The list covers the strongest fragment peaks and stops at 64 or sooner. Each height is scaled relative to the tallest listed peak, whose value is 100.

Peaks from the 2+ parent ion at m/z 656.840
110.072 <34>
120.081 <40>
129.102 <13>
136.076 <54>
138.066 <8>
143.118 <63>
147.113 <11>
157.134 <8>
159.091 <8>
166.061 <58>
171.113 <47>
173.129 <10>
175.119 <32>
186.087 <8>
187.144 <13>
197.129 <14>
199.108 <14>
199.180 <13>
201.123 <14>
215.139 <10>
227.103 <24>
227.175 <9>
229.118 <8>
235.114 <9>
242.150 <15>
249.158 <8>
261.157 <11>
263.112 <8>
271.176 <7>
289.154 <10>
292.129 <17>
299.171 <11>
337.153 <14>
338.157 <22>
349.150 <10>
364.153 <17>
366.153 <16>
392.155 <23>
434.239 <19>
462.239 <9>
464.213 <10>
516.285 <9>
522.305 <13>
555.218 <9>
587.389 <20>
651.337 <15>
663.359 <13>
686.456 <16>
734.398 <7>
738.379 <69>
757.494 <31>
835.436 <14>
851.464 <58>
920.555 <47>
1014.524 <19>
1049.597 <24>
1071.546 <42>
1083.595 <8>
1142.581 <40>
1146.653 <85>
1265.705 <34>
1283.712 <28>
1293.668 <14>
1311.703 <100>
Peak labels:
175.119: y1
522.305: y4
738.379: y6
851.464: y7
1014.524: y8
1071.546: y9
1142.581: y10
171.113: b2
242.150: b3
299.171: b4
462.239: b5
271.176: y2-NH3
143.118: a2
434.239: a5
292.129: int. AGY
364.153: int. EYA
136.076: Y immonium
Candidate: GIAGYLSEYALR, probability 0.90
PTMs: none
Formula: C60H93N15O18
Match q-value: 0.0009
Precursor neutral mass: 1311.665 Da
Order taken from the database: G1-I2, S7-E8, Y9-L11

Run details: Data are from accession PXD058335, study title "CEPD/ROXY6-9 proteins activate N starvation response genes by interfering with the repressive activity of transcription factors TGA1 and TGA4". Material from Arabidopsis thaliana was analysed. Experimental condition: strain: Col-0; material: root; treatment: biotin 150 µM, 1 h; extract: streptavidin pull-down of biotinylated proteins. The proteins had been digested by trypsin. Instrument = Q Exactive HF. These are deconvoluted peaks, so an ion of higher charge, the precursor included, can appear at its 1+ m/z.